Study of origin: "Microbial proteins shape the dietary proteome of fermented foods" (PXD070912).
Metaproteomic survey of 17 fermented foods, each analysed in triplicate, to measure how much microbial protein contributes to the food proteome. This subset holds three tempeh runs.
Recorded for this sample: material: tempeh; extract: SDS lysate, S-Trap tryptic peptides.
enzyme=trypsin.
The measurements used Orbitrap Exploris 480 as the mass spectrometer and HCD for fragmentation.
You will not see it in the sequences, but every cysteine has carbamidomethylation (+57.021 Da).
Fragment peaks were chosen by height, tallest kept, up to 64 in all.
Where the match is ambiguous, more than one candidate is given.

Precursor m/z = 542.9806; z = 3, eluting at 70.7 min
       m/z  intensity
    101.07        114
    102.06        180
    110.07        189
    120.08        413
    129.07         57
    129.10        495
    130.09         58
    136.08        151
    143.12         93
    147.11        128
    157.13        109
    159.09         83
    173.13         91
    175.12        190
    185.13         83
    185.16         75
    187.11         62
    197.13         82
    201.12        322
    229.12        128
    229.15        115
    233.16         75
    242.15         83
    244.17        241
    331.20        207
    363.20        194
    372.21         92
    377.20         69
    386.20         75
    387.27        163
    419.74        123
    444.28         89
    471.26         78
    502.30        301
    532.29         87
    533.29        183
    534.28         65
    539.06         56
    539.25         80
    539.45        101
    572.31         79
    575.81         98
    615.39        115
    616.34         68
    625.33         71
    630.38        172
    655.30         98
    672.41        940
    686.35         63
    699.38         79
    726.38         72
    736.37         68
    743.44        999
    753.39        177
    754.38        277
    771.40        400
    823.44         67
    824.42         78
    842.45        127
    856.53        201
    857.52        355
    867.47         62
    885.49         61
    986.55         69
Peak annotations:
175.12  y1
387.27  y3
502.30  y4
672.41  y6
743.44  y7
856.53  y8
771.40  b8
386.20  b8++
753.39  b8-H2O
754.38  b8-NH3
377.20  b8-H2O++
867.47  b9-NH3
101.07  a1
129.07  internal AG
157.13  internal IA-CO
185.13  internal IA
201.12  internal LN(deam)-CO
229.12  internal LN(deam)
242.15  internal IAG
Call: QATKDAGVIAGLN(deam)VLR (good)
Formula: C70H123N21O23
Bond coverage: 6 of 15
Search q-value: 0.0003
Precursor neutral mass: 1625.920 Da
Order not fixed by the main ion series: Q1-V8, G11-L12, V14-L15